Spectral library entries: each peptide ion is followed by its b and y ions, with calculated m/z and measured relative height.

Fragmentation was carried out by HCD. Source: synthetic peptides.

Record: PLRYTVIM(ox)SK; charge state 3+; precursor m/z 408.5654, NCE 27
	147.113	11 y1+
	184.126	3 b3++
	211.144	2 b2+
	234.145	17 y2+
	247.636	4 y4++
	265.658	3 b4++
	297.170	2 y5++
	316.182	22 b5++
	365.716	10 b6++
	367.245	4 b3+
	381.180	20 y3+
	422.258	4 b7++
	494.264	38 y4+
	495.776	2 b8++
	507.276	20 y8++
	530.309	4 b4+
	563.818	100 y9++
	593.333	12 y5+
	631.356	29 b5+
	694.380	2 y6+
	730.425	25 b6+
	843.509	7 b7+
	857.444	2 y7+

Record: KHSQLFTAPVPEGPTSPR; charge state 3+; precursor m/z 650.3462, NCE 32
	175.119	2 y1+
	266.161	2 b2+
	272.172	3 y2+
	279.156	2 y5++
	307.666	1 y6++
	353.193	1 b3+
	359.204	2 y3+
	371.206	1 b6++
	372.188	1 y7++
	420.714	60 y8++
	457.248	10 b8++
	460.251	2 y4+
	470.248	4 y9++
	481.252	1 b4+
	505.775	13 b9++
	518.775	1 y10++
	554.293	1 y11++
	555.309	3 b10++
	557.304	12 y5+
	594.336	3 b5+
	603.835	1 b11++
	614.326	47 y6+
	741.404	4 b6+
	743.368	18 y7+
	745.394	2 b14++
	840.421	100 y8+
	842.439	12 y16++
	913.489	26 b8+
	939.489	5 y9+
	1010.542	2 b9+
	1036.542	13 y10+
	1107.579	1 y11+
	1109.610	17 b10+
	1208.627	1 y12+

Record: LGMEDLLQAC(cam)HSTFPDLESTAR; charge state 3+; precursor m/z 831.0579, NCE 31
	171.113	20 b2+
	175.119	14 y1+
	246.156	5 y2+
	302.153	11 b3+
	431.196	7 b4+
	434.236	20 y4+
	444.725	16 y8++
	546.223	16 b5+
	563.278	15 y5+
	676.362	42 y6+
	680.828	15 y12++
	760.844	12 y13++
	772.391	3 b7+
	791.389	16 y7+
	796.362	12 y14++
	860.391	14 y15++
	888.442	100 y8+
	916.933	38 y16++
	964.948	4 b17++
	971.487	3 b9+
	973.475	20 y17++
	1030.989	32 y18++
	1035.510	30 y9+
	1095.510	28 y19++
	1136.558	26 y10+
	1161.031	7 y20++
	1189.541	29 y21++
	1223.590	41 y11+
	1360.649	19 y12+
	1520.680	10 y13+
	1591.717	13 y14+
	1719.776	4 y15+

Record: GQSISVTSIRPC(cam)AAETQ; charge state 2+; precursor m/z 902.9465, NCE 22
	147.076	14 y1+
	186.087	11 b2+
	248.124	44 y2+
	273.119	15 b3+
	377.167	9 y3+
	386.203	10 b4+
	448.204	6 y4+
	473.235	7 b5+
	519.241	9 y5+
	572.304	13 b6+
	673.352	9 b7+
	710.348	2 y13++
	714.867	2 b14++
	760.384	4 b8+
	766.891	7 y14++
	776.324	70 y7+
	779.388	12 b15++
	810.406	15 y15++
	829.912	33 b16++
	873.468	8 b9+
	874.436	2 y16++
	932.425	77 y8+
	1029.569	81 b10+
	1045.510	26 y9+
	1132.542	50 y10+
	1233.589	100 y11+
	1286.652	6 b12+
	1332.658	27 y12+
	1357.689	14 b13+
	1419.690	76 y13+
	1428.726	22 b14+
	1532.774	7 y14+
	1557.769	40 b15+
	1619.806	10 y15+
	1658.817	10 b16+

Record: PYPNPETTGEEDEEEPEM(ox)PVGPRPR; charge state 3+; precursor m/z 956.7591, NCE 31
	261.123	36 b2+
	272.172	5 y2+
	291.677	3 y5++
	358.176	3 b3+
	389.738	4 y7++
	463.255	5 y8++
	472.219	5 b4+
	576.303	13 y10++
	582.347	1 y5+
	640.824	5 y11++
	698.314	1 b6+
	705.346	3 y12++
	769.867	12 y13++
	827.380	5 y14++
	891.902	7 y15++
	925.504	3 y8+
	957.431	33 b9+
	984.934	23 y17++
	1035.458	16 y18++
	1085.981	27 y19++
	1086.474	31 b10+
	1150.503	7 y20++
	1199.029	100 y21++
	1256.051	9 y22++
	1280.642	2 y11+
	1304.577	43 y23++
	1538.727	3 y13+

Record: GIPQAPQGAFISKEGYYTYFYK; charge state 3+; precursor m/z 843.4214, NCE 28
	147.113	8 y1+
	171.113	8 b2+
	310.176	12 y2+
	457.245	10 y3+
	467.261	10 b5+
	620.308	4 y4+
	681.324	8 y10++
	721.356	6 y5+
	724.840	8 y11++
	781.382	37 y12++
	822.923	4 b16++
	884.419	5 y6+
	918.946	6 y15++
	982.975	4 y16++
	1031.501	100 y17++
	1047.482	5 y7+
	1067.020	66 y18++
	1104.504	14 y8+
	1131.049	10 y19++
	1179.576	32 y20++
	1233.546	14 y9+
	1448.673	10 y11+
	1561.757	3 y12+

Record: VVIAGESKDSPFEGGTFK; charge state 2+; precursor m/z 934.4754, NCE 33
	147.113	13 y1+
	199.144	100 b2+
	294.181	20 y2+
	312.228	39 b3+
	383.265	11 b4+
	395.229	7 y3+
	440.287	4 b5+
	452.250	8 y4+
	509.272	32 y5+
	569.329	4 b6+
	606.798	5 y11++
	638.314	13 y6+
	650.314	9 y12++
	714.836	2 y13++
	743.346	20 y14++
	778.865	41 y15++
	785.383	5 y7+
	835.407	47 y16++
	882.436	44 y8+
	884.941	11 y17++
	899.483	7 b9+
	969.468	37 y9+
	986.515	8 b10+
	1084.495	32 y10+
	1212.589	17 y11+
	1299.622	35 y12+
	1359.679	5 b13+
	1428.664	9 y13+
	1485.686	34 y14+
	1556.723	34 y15+
	1669.807	8 y16+

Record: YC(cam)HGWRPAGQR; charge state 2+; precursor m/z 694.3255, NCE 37
	175.119	87 y1+
	324.101	16 b2+
	360.199	9 y3+
	461.160	24 b3+
	464.249	10 y8++
	518.182	14 b4+
	528.289	100 y5+
	532.779	21 y9++
	612.794	16 y10++
	704.261	12 b5+
	860.362	21 b6+
	1213.532	12 b10+